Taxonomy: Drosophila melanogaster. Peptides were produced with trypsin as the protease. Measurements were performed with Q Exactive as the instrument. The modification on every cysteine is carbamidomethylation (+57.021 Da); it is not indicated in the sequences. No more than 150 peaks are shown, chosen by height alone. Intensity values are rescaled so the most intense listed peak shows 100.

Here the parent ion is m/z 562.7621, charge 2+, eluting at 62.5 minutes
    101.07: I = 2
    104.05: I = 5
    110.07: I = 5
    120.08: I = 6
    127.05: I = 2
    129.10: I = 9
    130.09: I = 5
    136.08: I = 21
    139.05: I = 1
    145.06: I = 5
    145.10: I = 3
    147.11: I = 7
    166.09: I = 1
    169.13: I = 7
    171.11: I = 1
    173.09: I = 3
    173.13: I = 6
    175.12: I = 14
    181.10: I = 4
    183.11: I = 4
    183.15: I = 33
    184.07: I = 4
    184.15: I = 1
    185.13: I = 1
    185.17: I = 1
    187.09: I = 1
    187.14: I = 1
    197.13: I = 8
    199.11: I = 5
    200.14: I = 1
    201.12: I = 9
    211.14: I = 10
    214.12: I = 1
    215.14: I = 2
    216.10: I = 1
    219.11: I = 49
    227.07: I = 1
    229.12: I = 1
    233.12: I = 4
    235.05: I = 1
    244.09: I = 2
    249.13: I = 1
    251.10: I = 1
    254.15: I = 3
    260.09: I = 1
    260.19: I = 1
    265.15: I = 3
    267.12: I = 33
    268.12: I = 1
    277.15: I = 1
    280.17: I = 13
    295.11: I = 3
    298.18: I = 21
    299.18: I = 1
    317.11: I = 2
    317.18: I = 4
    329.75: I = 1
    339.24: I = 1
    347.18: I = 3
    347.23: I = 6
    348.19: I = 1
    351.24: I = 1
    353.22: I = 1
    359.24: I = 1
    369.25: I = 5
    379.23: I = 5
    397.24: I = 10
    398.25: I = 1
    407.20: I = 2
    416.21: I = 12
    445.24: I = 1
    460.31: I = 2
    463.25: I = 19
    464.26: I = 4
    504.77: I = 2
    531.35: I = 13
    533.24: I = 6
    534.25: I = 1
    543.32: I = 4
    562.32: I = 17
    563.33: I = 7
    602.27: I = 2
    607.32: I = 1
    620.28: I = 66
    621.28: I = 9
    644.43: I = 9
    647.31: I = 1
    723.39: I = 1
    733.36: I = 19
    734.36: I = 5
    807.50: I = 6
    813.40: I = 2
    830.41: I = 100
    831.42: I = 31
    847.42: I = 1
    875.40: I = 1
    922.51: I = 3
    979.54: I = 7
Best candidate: YMPISGWDR (confidence 99%)
Chemical formula: C51H73N13O14S | Precursor error: -2.1 ppm | Intensity explained: 57% | Backbone bonds with an ion: 5 of 8 | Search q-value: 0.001 | Protein match: Male fertility factor kl5 (kl-5, Q5LJN5) | Protein's organism: Drosophila melanogaster | Observed mass: 1123.510 Da | Order taken from the database: Y1-M2, G6-D8
Peak assignments: 104.05 is Imm-M | 136.08 is Imm-Y | 173.13 is int IS-CO | 175.12 is y1 | 183.11 is int IS-H2O | 183.15 is int PI-CO | 184.15 is int PI-CO+i | 201.12 is int IS | 211.14 is int PI | 267.12 is a2 | 268.12 is a2+i | 280.17 is int PIS-H2O | 295.11 is b2 | 298.18 is int PIS | 299.18 is int PIS+i | 533.24 is y4 | 534.25 is y4+i | 602.27 is y5-H2O | 620.28 is y5 | 621.28 is y5+i | 733.36 is y6 | 734.36 is y6+i | 830.41 is y7 | 831.42 is y7+i
Likely also present: GSGDYIALSLK, 2+, precursor 562.30. Ions: 145.06 is b2 | 147.11 is y1 | 260.19 is y2 | 317.11 is b4 | 347.23 is y3 | 460.31 is y4 | 531.35 is y5 | 644.43 is y6 | 807.50 is y7 | 979.54 is y9